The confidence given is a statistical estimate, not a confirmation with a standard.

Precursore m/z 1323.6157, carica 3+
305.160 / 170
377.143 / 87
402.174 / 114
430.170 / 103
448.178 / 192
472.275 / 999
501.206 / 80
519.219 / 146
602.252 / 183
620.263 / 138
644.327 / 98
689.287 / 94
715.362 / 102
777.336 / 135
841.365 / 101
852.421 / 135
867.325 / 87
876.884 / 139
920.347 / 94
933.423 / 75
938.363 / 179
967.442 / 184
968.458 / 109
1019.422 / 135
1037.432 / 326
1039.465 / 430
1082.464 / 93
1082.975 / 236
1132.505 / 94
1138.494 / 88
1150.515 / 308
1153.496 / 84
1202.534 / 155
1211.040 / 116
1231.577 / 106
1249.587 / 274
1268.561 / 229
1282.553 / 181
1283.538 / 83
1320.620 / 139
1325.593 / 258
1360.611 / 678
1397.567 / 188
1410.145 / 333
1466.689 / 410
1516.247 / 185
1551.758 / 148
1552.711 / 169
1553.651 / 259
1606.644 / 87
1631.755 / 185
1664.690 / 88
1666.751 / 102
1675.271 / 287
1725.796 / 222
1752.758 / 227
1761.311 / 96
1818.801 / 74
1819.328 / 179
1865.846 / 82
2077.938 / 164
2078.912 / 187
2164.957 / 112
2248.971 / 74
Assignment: AGGFDATSC(cam)AVLVALDQQSPDIAQGVDEADDHAGDPLDK
Probability correct: 0.90
Next best: none
Molecular formula: C166H258N46O65S
Precursor mass error: +5.9 ppm
Matched intensity: 85%
Bond coverage: 27 of 38
Order not shown by the fragments: A1-D5, P20-D21, G25-V26, G34-D35, P36-K39
Labelled peaks: 472.275 [y4]; 644.327 [y6]; 715.362 [y7]; 852.421 [y8]; 967.442 [y9]; 1082.464 [y10]; 1153.496 [y11]; 1282.553 [y12]; 1397.567 [y13]; 1553.651 [y15]; 777.336 [y15++]; 841.365 [y16++]; 1752.758 [y17]; 876.884 [y17++]; 1865.846 [y18]; 933.423 [y18++]; 2077.938 [y20]; 1039.465 [y20++]; 2164.957 [y21]; 1082.975 [y21++]; 1211.040 [y23++]; 1268.561 [y24++]; 1360.611 [y26++]; 1410.145 [y27++]; 1466.689 [y28++]; 1551.758 [y30++]; 1631.755 [y31++]; 1675.271 [y32++]; 1725.796 [y33++]; 1761.311 [y34++]; 448.178 [b5]; 519.219 [b6]; 620.263 [b7]; 867.325 [b9]; 938.363 [b10]; 1037.432 [b11]; 1150.515 [b12]; 1249.587 [b13]; 1320.620 [b14]; 1664.690 [y16-NH3]; 1138.494 [y22-NH3++]; 1202.534 [y23-NH3++]; 1666.751 [y32-NH3++]; 430.170 [b5-H2O]; 501.206 [b6-H2O]; 602.252 [b7-H2O]; 689.287 [b8-H2O]; 920.347 [b10-H2O]; 1019.422 [b11-H2O]; 1132.505 [b12-H2O]; 1231.577 [b13-H2O]; 377.143 [internal GGFD]

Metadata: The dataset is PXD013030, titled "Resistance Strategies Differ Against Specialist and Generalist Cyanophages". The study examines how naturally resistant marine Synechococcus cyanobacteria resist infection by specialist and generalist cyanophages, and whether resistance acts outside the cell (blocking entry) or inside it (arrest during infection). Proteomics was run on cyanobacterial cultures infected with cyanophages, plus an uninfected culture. Conditions of this sample: organism: Synechococcus; treatment: cyanophage infection. The proteins underwent trypsin digestion. MS instrument: Q Exactive | fragmentation: HCD.